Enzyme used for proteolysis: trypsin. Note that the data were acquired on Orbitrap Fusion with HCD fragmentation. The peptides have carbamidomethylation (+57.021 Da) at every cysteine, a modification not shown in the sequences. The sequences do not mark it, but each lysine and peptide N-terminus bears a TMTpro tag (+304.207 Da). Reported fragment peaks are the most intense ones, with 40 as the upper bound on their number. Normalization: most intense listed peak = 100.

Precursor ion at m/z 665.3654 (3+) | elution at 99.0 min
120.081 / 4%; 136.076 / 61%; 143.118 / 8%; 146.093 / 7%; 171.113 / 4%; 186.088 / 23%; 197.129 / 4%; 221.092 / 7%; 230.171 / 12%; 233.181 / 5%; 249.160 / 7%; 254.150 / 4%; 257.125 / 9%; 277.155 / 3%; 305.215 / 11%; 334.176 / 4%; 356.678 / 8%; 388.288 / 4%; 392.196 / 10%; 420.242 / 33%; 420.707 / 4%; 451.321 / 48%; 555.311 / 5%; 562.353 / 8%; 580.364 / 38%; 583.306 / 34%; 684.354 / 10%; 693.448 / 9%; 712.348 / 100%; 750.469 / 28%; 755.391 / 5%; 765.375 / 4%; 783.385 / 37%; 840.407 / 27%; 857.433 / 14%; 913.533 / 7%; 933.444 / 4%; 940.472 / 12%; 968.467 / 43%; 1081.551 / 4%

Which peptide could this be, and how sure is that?
DYEAGQLYGLEK (confidence 99%)

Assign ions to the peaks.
{"451.32": "y1", "580.36": "y2", "693.45": "y3", "750.47": "y4", "913.53": "y5", "420.24": "b1", "583.31": "b2", "712.35": "b3", "783.39": "b4", "840.41": "b5", "968.47": "b6", "1081.55": "b7", "562.35": "y2-18", "765.38": "b4-18", "555.31": "a2", "684.35": "a3", "755.39": "a4", "940.47": "a6", "143.12": "int. GL-28", "171.11": "int. GL", "186.09": "int. GQ", "221.09": "int. YG", "249.16": "int. LY-28", "257.13": "int. AGQ", "277.16": "int. LY", "334.18": "int. LYG", "136.08": "imm. Y", "305.22": "cleaved tag"}

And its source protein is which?
La ribonucleoprotein 1, translational regulator (Larp1, A0A8I6GJC3), residues 1090 to 1101; number of other genes with the same peptide: 1.

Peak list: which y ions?
y1, y2, y3, y4 and y5.